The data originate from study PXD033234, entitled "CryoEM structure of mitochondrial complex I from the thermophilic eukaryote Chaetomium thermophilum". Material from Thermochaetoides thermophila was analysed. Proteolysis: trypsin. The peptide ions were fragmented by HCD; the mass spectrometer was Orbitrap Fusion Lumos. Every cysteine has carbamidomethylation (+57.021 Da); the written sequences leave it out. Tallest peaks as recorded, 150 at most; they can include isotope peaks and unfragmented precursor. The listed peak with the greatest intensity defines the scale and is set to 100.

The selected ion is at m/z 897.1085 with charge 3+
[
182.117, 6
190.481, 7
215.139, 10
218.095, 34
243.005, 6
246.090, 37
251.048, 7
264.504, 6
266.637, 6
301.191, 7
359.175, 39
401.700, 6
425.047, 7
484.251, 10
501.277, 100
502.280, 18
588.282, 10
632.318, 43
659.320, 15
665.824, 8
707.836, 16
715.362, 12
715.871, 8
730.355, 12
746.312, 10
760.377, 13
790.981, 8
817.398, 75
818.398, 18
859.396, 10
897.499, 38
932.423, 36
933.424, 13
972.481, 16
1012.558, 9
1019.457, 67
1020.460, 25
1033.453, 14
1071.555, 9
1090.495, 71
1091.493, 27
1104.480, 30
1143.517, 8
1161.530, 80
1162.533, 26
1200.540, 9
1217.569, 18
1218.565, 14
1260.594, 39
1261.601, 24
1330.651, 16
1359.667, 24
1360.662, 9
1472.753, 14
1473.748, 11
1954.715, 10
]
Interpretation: NMITGAAAMDGAIIVVAASDGQMPQTR (confident, 99%)
Mods: none
Elemental formula: C111H189N33O38S3
Calculated monoisotopic mass: 2688.3033 Da
Precursor mass error: +0.1 ppm
Matched intensity: 83%
Protein: Elongation factor Tu (CTHT_0065730, G0SGB5)
Neutral mass: 2688.304 Da
Residues the ladder does not order: N1-M2, T4-A6, M9-G11, P24-R27
Labelled peaks: 215.139 int(IT), 218.095 a2+, 246.090 b2+, 359.175 b3+, 484.251 y4-NH3+, 501.277 y4+, 502.280 y4+ isotope, 588.282 b6+, 632.318 y5+, 659.320 b7+, 730.355 b8+, 760.377 y6+, 817.398 y7+, 818.398 y7+ isotope, 932.423 y8+, 933.424 y8+ isotope, 1019.457 y9+, 1020.460 y9+ isotope, 1033.453 b11+, 1090.495 y10+, 1091.493 y10+ isotope, 1104.480 b12+, 1143.517 y11-H2O+, 1161.530 y11+, 1162.533 y11+ isotope, 1200.540 b13-NH3+, 1217.569 b13+, 1218.565 b13+ isotope, 1260.594 y12+, 1261.601 y12+ isotope, 1330.651 b14+, 1359.667 y13+, 1360.662 y13+ isotope, 1472.753 y14+, 1473.748 y14+ isotope